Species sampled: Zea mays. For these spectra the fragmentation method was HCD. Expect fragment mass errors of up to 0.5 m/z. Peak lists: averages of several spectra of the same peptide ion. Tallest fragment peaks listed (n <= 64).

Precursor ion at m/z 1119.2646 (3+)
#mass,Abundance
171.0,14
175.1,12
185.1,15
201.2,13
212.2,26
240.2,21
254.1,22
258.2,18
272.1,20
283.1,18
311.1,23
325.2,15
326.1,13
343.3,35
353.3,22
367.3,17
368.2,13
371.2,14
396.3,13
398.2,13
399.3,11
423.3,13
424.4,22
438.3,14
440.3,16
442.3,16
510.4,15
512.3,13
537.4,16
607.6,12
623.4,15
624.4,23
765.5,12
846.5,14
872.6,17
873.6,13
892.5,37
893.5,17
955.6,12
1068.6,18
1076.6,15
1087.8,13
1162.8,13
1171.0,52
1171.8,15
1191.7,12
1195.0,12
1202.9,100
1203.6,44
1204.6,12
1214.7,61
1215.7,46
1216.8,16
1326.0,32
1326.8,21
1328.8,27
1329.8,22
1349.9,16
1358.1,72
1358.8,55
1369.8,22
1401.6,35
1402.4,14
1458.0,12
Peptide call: VASIALSPNVPGQIFM(ox)GVMVNPPKPGDISYLK
Match confidence: tentative, 45%
Other possibilities: VASIALSPNVPGQIFMGVM(ox)VNPPKPGDISYLK (tentative, 45%)
These differ only in where the modification sits.
Fragment assignments (top candidate): 171.0 -> b(2)+ | 212.2 -> y(3)++ | 240.2 -> b(3)-H2O+ | 258.2 -> b(3)+ | 343.3 -> a(4)+ | 353.3 -> b(4)-H2O+ | 371.2 -> b(4)+ | 398.2 -> y(7)++ | 423.3 -> y(3)+ | 424.4 -> b(5)-H2O+ | 442.3 -> b(5)+ | 510.4 -> y(4)+ | 537.4 -> b(6)-H2O+ | 623.4 -> y(5)+ | 624.4 -> b(7)-H2O+ | 892.5 -> y(8)+ | 893.5 -> y(8)+ 13C | 1202.9 -> y(22)++ | 1214.7 -> y(11)+ | 1215.7 -> y(11)+ 13C | 1328.8 -> y(12)+ | 1358.1 -> y(25)++ | 1401.6 -> y(26)++ | 1458.0 -> y(27)++